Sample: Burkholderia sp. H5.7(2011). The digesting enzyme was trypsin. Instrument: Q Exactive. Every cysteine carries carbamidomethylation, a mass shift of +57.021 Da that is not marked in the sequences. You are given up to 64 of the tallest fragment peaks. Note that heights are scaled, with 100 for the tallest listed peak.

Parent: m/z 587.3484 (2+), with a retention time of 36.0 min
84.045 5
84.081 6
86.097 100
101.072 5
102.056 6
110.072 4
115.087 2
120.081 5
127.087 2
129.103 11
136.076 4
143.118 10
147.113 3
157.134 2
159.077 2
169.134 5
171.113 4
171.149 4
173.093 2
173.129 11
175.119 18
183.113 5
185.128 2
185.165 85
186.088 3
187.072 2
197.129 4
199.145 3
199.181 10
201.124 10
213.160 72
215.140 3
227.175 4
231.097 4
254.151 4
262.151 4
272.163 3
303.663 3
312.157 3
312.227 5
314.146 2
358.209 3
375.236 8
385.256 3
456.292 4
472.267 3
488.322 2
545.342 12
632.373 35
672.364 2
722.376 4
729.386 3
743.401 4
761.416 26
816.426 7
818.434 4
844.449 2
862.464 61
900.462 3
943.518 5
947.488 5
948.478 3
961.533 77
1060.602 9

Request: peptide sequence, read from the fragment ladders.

Precursor record: m/z 587.3484 | charge 2+ | neutral mass 1172.682 Da.

From the C-terminus, the y series, with water plus one proton (19.018) as its origin:
y1 175.119: +156.101 = R
y2 262.151: +87.032 = S
y3 375.236: +113.085 = L/I
y4 488.322: +113.086 = L/I
y5 545.342: +57.020 = G
y6 632.373: +87.031 = S
y7 761.416: +129.043 = E
y8 862.464: +101.048 = T
y9 961.533: +99.069 = V
y10 1060.602: +99.069 = V
End of the y ladder to MH+: 113.09 = L/I

Stepping through the b ions from the N-terminus, beginning from a proton (1.007):
b2 213.160: +212.153 = a mass that would fit L/I + V
b3 312.227: +99.067 = V

Assigned peptide IVVTESGILSR, theoretical mass 1172.676 Da. The ladders do not distinguish L from I.

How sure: very high
Fragment annotation: y1 175.12; y2 262.15; y3 375.24; y4 488.32; y5 545.34; y6 632.37; y7 761.42; y8 862.46; y9 961.53; y10 1060.60; b2 213.16; b3 312.23; y3-NH3 358.21; y7-H2O 743.40; y8-H2O 844.45; y9-H2O 943.52; y9-H2O++ 472.27; a2 185.17; int. VV-CO 171.15; int. VT-CO 173.13; int. VT-H2O 183.11; int. VV 199.15; int. IL-CO 199.18; int. VT 201.12; int. IL 227.18; int. TE 231.10; Imm-E-H2O 84.05; Imm-L/I 86.10; Imm-E 102.06
Apparently also in the isolation window: GLTVGQQLM(ox)SGSEAPIR, 3+, precursor 587.31. Ions: b2 171.11; b3 272.16; y3 385.26; y4 456.29; y6 672.36; y7 729.39; y8 816.43